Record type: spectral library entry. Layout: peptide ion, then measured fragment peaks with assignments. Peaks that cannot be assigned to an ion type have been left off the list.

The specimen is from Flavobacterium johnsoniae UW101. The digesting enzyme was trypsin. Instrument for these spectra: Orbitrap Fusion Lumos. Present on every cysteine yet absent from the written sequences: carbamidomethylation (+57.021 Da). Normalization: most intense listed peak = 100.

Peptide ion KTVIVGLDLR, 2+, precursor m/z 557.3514
[158.092,2] (y1-NH3)
[173.128,3] (internal-TV-CO)
[175.118,11] (y1)
[185.164,5] (internal-VI-CO)
[201.123,5] (internal-TV)
[212.139,7] (b2-H2O)
[213.122,2] (b2-NH3)
[213.159,4] (internal-VI)
[230.149,10] (b2)
[271.176,3] (y2-NH3)
[286.140,1] (internal-GLD)
[288.202,100] (y2)
[301.223,3] (a3)
[311.207,4] (b3-H2O)
[312.190,2] (b3-NH3)
[314.207,6] (internal-TVI)
[329.217,9] (b3)
[385.208,3] (internal-VGLD)
[386.202,2] (y3-NH3)
[403.229,3] (y3)
[414.306,6] (a4)
[424.291,4] (b4-H2O)
[442.301,10] (b4)
[513.375,6] (a5)
[516.313,3] (y4)
[523.358,2] (b5-H2O)
[541.370,9] (b5)
[548.347,5] (parent-H2O++)
[573.334,44] (y5)
[598.394,1] (b6)
[655.372,2] (y6-NH3)
[672.402,65] (y6)
[711.470,2] (b7)
[785.485,62] (y7)
[808.491,3] (b8-H2O)
[826.501,15] (b8)
[884.554,77] (y8)
[967.591,10] (y9-H2O)
[985.601,73] (y9)
Chance of being right: 0.99

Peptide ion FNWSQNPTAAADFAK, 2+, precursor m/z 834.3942
[147.113,28] (y1)
[159.092,45] (imm(W))
[200.139,11] (y2-H2O)
[218.150,26] (y2)
[245.092,16] (b2-NH3)
[262.118,50] (b2)
[365.218,21] (y3)
[527.244,16] (internal-PTAAAD)
[551.281,17] (y5)
[622.318,22] (y6)
[693.357,14] (y7)
[873.453,13] (y9-H2O)
[891.458,100] (y9)
[1005.500,42] (y10)
[1116.532,14] (y11-NH3)
[1220.589,27] (y12)
Chance of being right: 0.99